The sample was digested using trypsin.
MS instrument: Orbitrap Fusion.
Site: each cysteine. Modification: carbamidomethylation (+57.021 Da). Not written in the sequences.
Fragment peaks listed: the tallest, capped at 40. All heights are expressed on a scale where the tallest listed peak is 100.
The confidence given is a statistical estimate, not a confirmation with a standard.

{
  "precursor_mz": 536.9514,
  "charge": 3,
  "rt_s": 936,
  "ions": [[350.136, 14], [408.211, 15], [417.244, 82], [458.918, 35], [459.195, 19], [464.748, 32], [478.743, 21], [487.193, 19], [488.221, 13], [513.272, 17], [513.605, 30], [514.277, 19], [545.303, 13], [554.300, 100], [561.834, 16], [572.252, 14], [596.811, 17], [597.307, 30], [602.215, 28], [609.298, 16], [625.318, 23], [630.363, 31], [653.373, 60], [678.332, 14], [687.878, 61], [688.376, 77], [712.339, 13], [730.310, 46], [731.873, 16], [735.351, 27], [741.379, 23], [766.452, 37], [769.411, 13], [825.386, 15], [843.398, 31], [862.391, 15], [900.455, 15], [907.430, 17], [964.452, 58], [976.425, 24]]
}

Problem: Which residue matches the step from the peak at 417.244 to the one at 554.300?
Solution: It works out to 137.056, which fits histidine (H) (residue mass 137.059).

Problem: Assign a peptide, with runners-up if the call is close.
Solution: AYDHDKILVHGVGGK
Confidence in the match: very high
Not ruled out: n/a

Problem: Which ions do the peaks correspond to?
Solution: y6 = 554.300, y5 = 417.244, y13^2 isotope = 688.376, y13^2 = 687.878, y7 = 653.373, b6 = 730.310, y8 = 766.452, y13^3 = 458.918, b7 = 843.398, y12^2 = 630.363, y14^3 isotope = 513.605, b5 = 602.215, b11^2 = 625.318, b8^2 = 478.743, a4 = 459.195, b4 = 487.193, b10^2 = 596.811, y14^3 = 513.272, y11^2 = 561.834, b14^2 = 731.873, b7-18 = 825.386, b3 = 350.136, y14^2 = 769.411